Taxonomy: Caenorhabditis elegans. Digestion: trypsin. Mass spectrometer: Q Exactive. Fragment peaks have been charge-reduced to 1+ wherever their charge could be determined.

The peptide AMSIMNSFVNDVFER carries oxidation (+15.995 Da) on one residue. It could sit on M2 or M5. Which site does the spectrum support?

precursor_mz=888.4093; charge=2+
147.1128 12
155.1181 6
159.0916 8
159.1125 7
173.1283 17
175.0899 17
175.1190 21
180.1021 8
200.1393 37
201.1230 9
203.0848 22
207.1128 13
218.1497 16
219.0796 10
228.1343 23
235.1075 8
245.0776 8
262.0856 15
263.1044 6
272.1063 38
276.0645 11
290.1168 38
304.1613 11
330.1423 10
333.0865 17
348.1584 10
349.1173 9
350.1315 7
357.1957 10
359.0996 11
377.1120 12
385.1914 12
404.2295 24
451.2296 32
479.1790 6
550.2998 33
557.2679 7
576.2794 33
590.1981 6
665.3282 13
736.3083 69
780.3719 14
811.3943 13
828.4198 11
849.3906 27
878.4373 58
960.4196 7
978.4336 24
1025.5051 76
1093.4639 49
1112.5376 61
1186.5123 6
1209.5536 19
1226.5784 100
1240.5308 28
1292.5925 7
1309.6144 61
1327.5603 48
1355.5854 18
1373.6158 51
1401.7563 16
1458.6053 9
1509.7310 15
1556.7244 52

b2 at 203.0848, b3 at 290.1168 and y11 at 1373.6158: consistent with M5, not with M2. With the modification at M5, the peptide reads AMSIM(+15.99)NSFVNDVFER.

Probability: 99%
Peak annotations: 173.1283: int(SI-CO); 175.0899: a2; 175.1190: y1; 201.1230: int(SI); 203.0848: b2; 207.1128: int(SF-CO); 219.0796: int(MS); 235.1075: int(SF); 262.0856: int(M(+15.99)N); 272.1063: b3-H2O; 290.1168: b3; 304.1613: y2; 348.1584: int(SIM(+15.99)); 349.1173: int(M(+15.99)NS); 385.1914: b4-H2O; 451.2296: y3; 550.2998: y4; 665.3282: y5; 878.4373: y7; 1025.5051: y8; 1112.5376: y9; 1209.5536: y10-NH3; 1226.5784: y10; 1309.6144: y11-CH4SO; 1373.6158: y11; 1509.7310: y13-CH4SO